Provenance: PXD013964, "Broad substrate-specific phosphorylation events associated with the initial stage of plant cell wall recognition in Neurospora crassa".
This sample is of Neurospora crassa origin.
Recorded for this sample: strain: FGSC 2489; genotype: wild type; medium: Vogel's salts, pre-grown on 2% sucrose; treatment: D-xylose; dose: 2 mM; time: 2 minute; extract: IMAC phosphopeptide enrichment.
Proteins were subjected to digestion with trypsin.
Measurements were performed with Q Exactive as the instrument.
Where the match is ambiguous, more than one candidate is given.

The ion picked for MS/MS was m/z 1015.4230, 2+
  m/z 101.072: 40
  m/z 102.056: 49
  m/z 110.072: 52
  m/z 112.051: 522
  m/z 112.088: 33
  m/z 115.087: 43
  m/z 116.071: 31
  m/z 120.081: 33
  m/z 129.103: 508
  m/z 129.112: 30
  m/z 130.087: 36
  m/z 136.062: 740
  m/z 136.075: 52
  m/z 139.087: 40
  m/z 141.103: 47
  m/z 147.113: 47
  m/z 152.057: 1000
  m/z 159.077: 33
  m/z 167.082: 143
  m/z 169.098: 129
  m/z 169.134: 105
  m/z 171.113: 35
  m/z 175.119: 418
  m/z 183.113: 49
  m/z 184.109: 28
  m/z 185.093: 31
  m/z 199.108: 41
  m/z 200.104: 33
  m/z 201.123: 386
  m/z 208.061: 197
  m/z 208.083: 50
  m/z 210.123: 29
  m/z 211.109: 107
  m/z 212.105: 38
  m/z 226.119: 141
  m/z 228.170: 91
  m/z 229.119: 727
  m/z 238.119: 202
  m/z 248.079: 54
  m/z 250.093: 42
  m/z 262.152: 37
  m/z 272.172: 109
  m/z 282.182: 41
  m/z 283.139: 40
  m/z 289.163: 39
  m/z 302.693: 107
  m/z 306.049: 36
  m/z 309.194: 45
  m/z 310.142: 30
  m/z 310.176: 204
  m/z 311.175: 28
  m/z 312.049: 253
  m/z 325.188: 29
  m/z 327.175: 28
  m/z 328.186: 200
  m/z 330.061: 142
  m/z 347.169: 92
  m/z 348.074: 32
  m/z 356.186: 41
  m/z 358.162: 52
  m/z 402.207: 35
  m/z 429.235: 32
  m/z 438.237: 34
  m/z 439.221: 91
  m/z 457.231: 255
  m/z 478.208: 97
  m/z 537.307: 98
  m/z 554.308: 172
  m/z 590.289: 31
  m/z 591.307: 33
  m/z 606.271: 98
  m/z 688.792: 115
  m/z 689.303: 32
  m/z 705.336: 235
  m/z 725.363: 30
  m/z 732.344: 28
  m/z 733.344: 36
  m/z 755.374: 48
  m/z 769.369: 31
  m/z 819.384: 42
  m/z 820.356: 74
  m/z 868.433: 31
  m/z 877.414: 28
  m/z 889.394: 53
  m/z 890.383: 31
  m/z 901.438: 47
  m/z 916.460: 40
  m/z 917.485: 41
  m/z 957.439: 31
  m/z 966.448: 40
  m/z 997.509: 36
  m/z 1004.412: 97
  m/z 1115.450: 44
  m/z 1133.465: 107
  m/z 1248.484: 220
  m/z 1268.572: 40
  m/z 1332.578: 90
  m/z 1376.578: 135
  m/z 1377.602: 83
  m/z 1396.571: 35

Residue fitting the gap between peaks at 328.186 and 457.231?
Peak-to-peak difference 129.045; matches glutamate (E), residue mass 129.043.

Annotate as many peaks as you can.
[(175.119, "y1 +R"), (347.169, "y3 +GD"), (478.208, "y4 +M"), (606.271, "y5 +Q"), (705.336, "y6 +V"), (820.356, "y7 +D"), (229.119, "b2 +EV"), (328.186, "b3 +V"), (457.231, "b4 +E"), (889.394, "y8-H3PO4"), (1004.412, "y9-H3PO4"), (1133.465, "y10-H3PO4"), (1248.484, "y11-H3PO4"), (1376.578, "y12-H3PO4"), (688.792, "y12-H3PO4²⁺"), (211.109, "b2-H2O"), (310.176, "b3-H2O"), (439.221, "b4-H2O"), (102.056, "a1"), (201.123, "a2"), (429.235, "a4"), (966.448, "precursor-H3PO4²⁺"), (101.072, "immonium Q"), (112.088, "immonium R-NH3"), (129.112, "immonium R")]

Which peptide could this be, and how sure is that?
  EVVEVKDEDS(ph)DVQMGDR (confidence 0.99)